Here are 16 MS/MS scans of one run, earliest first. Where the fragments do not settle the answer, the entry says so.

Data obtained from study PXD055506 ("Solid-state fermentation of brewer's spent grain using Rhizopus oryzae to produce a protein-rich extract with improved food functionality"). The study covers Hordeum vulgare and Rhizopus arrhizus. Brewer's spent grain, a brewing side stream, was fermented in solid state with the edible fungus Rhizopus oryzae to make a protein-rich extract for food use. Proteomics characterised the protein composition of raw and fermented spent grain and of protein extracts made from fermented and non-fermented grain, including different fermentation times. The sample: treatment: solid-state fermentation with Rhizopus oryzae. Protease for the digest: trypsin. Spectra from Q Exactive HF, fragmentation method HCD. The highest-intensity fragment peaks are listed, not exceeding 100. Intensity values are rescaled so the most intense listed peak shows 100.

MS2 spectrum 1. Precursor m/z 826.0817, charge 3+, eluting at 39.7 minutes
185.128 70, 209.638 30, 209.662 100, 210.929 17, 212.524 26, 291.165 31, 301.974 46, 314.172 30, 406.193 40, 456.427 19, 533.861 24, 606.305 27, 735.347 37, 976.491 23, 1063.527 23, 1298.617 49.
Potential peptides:
  LAELIDRDNEELSQIESLDSGK isolated at M+2 (90%)
Formula: C103H172N28O42
Bond coverage: 9 of 21
Neutral mass: 2475.223 Da (M+2 peak)
Residues the ladder does not order: L1-A2, L4-E11, Q14-I15, S17-L18, S20-K22
Ions assigned:
291.165 → y3+
406.193 → y4+
606.305 → y6+
735.347 → y7+
976.491 → y9+
1063.527 → y10+
185.128 → b2+
314.172 → b3+
1298.617 → b11+

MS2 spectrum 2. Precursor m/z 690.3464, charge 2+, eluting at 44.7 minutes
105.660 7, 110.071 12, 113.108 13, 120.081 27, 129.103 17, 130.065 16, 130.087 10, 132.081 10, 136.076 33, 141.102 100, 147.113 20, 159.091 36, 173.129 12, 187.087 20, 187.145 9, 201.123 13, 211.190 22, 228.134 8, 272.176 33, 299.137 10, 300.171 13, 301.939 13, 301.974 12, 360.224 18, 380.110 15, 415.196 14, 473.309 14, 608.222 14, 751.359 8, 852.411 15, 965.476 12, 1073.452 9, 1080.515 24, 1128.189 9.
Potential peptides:
  IWDLTM[+31.9898]DINVK (85%)
  none of these (15%)
Formula: C61H98N14O20S
Bond coverage: 7 of 10
Neutral mass: 1378.678 Da
Residues the ladder does not order: I1-W2, M6-D7, N9-V10
Ions assigned:
147.113 → y1+
360.224 → y3+
473.309 → y4+
751.359 → y6+
852.411 → y7+
1080.515 → y9+
300.171 → b2+
415.196 → b3+
129.103 → y1-H2O+
130.087 → y1-NH3+
272.176 → a2+
380.110 → internal-TM[+31.9898]D
159.091 → W immonium

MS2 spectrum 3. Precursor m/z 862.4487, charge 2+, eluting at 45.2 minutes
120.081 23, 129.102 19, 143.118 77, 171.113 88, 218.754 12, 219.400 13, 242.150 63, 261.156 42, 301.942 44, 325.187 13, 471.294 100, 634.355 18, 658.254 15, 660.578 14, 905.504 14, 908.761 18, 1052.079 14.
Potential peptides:
  AVAVEDSFASLYPINK (90%)
Formula: C79H122N18O25
Bond coverage: 6 of 15
Neutral mass: 1722.883 Da
Residues the ladder does not order: A1-V2, V4-F8, A9-L11, P13-I14, N15-K16
Ions assigned:
261.156 → y2+
471.294 → y4+
634.355 → y5+
905.504 → y8+
171.113 → b2+
242.150 → b3+
129.102 → y1-H2O+
143.118 → a2+
325.187 → internal-PIN
120.081 → F immonium

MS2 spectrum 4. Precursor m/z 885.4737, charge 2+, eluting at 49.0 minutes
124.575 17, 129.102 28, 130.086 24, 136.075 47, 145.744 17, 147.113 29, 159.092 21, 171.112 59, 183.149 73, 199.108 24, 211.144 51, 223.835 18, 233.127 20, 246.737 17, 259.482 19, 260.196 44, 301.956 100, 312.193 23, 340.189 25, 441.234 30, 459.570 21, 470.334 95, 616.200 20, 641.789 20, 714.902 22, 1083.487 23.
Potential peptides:
  TPIEWEEVDVTPIIK isolated at M+1 (90%)
Formula: C82H129N17O26
Bond coverage: 6 of 14
Neutral mass: 1768.933 Da (M+1 peak)
Residues the ladder does not order: T1-P2, W5-T11, P12-I13
Ions assigned:
147.113 → y1+
260.196 → y2+
470.334 → y4+
199.108 → b2+
312.193 → b3+
441.234 → b4+
129.102 → y1-H2O+
130.086 → y1-NH3+
171.112 → a2+
340.189 → internal-PIE
159.092 → W immonium

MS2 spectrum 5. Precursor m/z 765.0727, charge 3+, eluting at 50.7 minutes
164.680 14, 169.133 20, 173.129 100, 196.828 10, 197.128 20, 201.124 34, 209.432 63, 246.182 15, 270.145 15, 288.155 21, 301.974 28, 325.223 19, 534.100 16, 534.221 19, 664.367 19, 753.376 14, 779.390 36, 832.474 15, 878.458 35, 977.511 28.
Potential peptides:
  SISYPVKPDDTLVVDIM[+31.9898]AAVK (35%)
  none of these (65%)
Neutral mass: 2292.196 Da
Ions assigned:
246.182 → y2+
664.367 → y6+
779.390 → y7+
878.458 → y8+
201.124 → b2+
288.155 → b3+
270.145 → b3-H2O+
173.129 → a2+
169.133 → internal-PV-CO
197.128 → internal-PV
325.223 → internal-PVK

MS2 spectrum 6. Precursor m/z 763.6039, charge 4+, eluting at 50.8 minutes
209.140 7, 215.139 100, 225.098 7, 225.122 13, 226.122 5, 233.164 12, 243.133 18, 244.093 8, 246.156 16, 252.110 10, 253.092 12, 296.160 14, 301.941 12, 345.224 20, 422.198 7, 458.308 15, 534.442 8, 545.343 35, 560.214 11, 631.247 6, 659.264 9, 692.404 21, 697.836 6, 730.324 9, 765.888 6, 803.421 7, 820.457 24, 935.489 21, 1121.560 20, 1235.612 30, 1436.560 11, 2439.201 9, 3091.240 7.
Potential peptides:
  EIASGYDHVSVDEFEHNWDQFSIVAR isolated at M+1 (90%)
Formula: C136H192N36O45
Bond coverage: 10 of 25
Neutral mass: 3050.386 Da (M+1 peak)
Residues the ladder does not order: E1-I2, A3-H16, A25-R26
Ions assigned:
246.156 → y2+
345.224 → y3+
458.308 → y4+
545.343 → y5+
692.404 → y6+
820.457 → y7+
935.489 → y8+
1121.560 → y9+
1235.612 → y10+
243.133 → b2+
225.122 → b2-H2O+
296.160 → b3-H2O+
215.139 → a2+
225.098 → internal-DH-CO
244.093 → internal-DQ
252.110 → internal-HN
253.092 → internal-DH

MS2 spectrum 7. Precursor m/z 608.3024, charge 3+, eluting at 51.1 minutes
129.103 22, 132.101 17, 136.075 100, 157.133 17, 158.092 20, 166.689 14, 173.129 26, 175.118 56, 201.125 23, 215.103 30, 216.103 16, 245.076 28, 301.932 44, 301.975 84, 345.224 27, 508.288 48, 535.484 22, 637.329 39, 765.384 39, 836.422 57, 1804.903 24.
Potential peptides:
  VDVDELSDIAQEYAVR isolated at M+1 (90%)
Formula: C78H124N20O30
Bond coverage: 7 of 15
Protein's organism: Rhizopus oryzae
Neutral mass: 1821.885 Da (M+1 peak)
Residues the ladder does not order: V1-D2, V3-I9, A14-V15
Ions assigned:
175.118 → y1+
345.224 → y3+
508.288 → y4+
637.329 → y5+
765.384 → y6+
836.422 → y7+
215.103 → b2+
158.092 → y1-NH3+
173.129 → internal-LS-CO
201.125 → internal-LS
245.076 → internal-DE
136.075 → Y immonium

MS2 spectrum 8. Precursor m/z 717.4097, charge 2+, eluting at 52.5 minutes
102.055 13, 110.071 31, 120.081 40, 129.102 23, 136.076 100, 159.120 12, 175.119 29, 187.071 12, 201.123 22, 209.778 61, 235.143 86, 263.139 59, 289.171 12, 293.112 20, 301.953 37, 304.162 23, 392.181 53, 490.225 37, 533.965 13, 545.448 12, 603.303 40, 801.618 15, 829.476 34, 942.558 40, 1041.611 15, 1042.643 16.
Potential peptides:
  VYEVILLLGEER isolated at M+1 (99%)
Formula: C66H109N15O20
Bond coverage: 8 of 11
Neutral mass: 1432.805 Da (M+1 peak)
Residues the ladder does not order: V1-Y2, G9-E10
Ions assigned:
175.119 → y1+
304.162 → y2+
490.225 → y4+
603.303 → y5+
829.476 → y7+
942.558 → y8+
263.139 → b2+
392.181 → b3+
235.143 → a2+
187.071 → internal-GE
293.112 → internal-YE
102.055 → E immonium
136.076 → Y immonium

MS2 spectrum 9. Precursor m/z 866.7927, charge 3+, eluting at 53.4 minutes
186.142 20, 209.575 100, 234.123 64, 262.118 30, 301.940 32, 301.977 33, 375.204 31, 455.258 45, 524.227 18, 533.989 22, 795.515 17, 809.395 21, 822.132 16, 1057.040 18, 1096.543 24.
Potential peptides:
  NFLPVPANAVIDLHPYYAFPPNK isolated at M+1 (60%)
  none of these (40%)
Neutral mass: 2597.356 Da (M+1 peak)
Ions assigned:
455.258 → y4+
1096.543 → y9+
262.118 → b2+
375.204 → b3+
234.123 → a2+

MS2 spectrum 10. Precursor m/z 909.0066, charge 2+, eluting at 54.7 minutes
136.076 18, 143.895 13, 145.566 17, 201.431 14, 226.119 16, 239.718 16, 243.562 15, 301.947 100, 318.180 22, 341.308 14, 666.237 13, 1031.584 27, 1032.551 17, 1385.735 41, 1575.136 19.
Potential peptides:
  FGIIPQEPVLFEGTIR isolated at M+1 (60%)
  none of these (40%)
Neutral mass: 1815.999 Da (M+1 peak)
Ions assigned:
1031.584 → y9+
1385.735 → y12+
318.180 → b3+

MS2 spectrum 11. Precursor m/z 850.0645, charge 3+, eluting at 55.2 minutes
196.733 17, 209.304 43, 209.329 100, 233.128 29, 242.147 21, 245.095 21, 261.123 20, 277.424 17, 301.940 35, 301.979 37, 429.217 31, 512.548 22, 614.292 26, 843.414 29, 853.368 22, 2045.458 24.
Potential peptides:
  APM[+15.9949]IANPDFQDDPYIYAFDSLK isolated at M+1 (60%)
  none of these (40%)
Neutral mass: 2547.172 Da (M+1 peak)
Ions assigned:
843.414 → y7+
429.217 → b4+
614.292 → b6+

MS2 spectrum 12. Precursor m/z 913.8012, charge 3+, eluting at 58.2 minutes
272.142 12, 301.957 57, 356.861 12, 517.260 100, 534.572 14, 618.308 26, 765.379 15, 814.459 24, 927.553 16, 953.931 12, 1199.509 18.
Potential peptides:
  KGLDVSTLLAANLGSVDDGFFTPGSEK isolated at M+1 (60%)
  none of these (40%)
Neutral mass: 2738.382 Da (M+1 peak)
Ions assigned:
517.260 → y5+
618.308 → y6+
765.379 → y7+
1199.509 → y11+
814.459 → b8+
927.553 → b9+

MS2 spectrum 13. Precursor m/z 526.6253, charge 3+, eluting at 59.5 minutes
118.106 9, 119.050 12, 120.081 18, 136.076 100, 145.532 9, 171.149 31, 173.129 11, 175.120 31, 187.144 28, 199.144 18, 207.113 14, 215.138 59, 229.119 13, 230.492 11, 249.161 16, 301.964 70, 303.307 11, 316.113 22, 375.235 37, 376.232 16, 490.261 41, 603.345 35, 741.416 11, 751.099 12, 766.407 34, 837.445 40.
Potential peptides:
  VVIDEAIAYLDSLR isolated at M+1 (99%)
Formula: C71H117N17O23
Bond coverage: 7 of 13
Protein's organism: Hordeum vulgare
Neutral mass: 1576.854 Da (M+1 peak)
Residues the ladder does not order: I3-I7, S12-L13
Ions assigned:
175.120 → y1+
375.235 → y3+
490.261 → y4+
603.345 → y5+
766.407 → y6+
837.445 → y7+
199.144 → b2+
171.149 → a2+
229.119 → internal-ID
316.113 → internal-DEA
136.076 → Y immonium

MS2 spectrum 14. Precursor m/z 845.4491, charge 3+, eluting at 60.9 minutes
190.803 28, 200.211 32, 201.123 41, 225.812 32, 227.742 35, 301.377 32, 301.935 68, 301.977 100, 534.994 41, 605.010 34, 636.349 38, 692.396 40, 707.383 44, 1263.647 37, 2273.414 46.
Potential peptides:
  EVPIDSVIFGNVLQTDVAGAYVAR isolated at M+1 (60%)
  none of these (40%)
Neutral mass: 2533.325 Da (M+1 peak)
Ions assigned:
636.349 → y6+
707.383 → y7+
1263.647 → y12+
201.123 → a2+

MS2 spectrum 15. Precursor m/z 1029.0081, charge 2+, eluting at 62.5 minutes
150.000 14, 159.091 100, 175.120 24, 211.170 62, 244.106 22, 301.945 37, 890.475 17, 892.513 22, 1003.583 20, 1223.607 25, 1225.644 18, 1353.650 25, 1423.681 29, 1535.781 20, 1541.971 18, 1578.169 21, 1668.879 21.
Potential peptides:
  LGWEFAETDDYLTNILR isolated at M+1 (75%)
  none of these (25%)
Neutral mass: 2056.002 Da (M+1 peak)
Ions assigned:
175.120 → y1+
892.513 → y7+
1223.607 → y10+
1423.681 → y12+
244.106 → internal-GW
159.091 → W immonium

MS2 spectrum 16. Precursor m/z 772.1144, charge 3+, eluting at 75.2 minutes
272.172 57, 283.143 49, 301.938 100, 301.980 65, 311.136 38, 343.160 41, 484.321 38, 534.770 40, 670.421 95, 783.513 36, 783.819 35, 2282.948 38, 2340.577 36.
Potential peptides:
  FYLAEQPLLLNDLLSVLVPR isolated at M+1 (90%)
Formula: C110H177N25O29
Bond coverage: 5 of 19
Neutral mass: 2313.321 Da (M+1 peak)
Residues the ladder does not order: F1-Y2, L3-L13, S15-V16, L17-V18, P19-R20
Ions assigned:
272.172 → y2+
484.321 → y4+
670.421 → y6+
783.513 → y7+
311.136 → b2+
283.143 → a2+
343.160 → internal-LND